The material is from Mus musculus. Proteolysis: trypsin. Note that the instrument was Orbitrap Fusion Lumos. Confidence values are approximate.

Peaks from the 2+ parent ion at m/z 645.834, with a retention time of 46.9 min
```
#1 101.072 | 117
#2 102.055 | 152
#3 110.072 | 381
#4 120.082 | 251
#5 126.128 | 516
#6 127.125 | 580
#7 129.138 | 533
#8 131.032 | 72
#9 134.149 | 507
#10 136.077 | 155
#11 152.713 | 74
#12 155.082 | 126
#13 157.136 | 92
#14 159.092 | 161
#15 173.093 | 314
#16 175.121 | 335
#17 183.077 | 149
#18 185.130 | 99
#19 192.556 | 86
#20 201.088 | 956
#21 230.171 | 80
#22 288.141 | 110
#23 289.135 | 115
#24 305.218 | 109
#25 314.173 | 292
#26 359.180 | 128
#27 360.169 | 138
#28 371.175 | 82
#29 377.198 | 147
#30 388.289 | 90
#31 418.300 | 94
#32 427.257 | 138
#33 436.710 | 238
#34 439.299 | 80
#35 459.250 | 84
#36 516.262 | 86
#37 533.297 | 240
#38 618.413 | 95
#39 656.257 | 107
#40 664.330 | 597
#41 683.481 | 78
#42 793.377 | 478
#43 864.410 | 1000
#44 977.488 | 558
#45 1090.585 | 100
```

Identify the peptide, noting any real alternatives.
EALLAEMGVAMR (high, 99%)

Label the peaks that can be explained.
864.410	y8
201.088	b2
664.330	y6
977.488	y9
793.377	y7
175.121	y1
173.093	a2
314.173	b3
533.297	y5
102.055	a1
183.077	b2-H2O
377.198	y3
427.257	b4
360.169	y3-NH3
359.180	internal MGVA
289.135	y2-NH3
288.141	internal MGV
1090.585	y10
185.130	internal AL
157.136	internal AL-CO
516.262	y5-NH3

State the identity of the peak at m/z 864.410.
The ion y8 accounts for m/z 864.410: the last 8 residues (AEMGVAMR), charge 1+.

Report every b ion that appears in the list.
b2, b3 and b4.

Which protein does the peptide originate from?
Kinesin-like protein KIF1A (Kif1a, P33173), residues 466 to 477.

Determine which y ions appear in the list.
y1, y3, y5, y6, y7, y8, y9 and y10.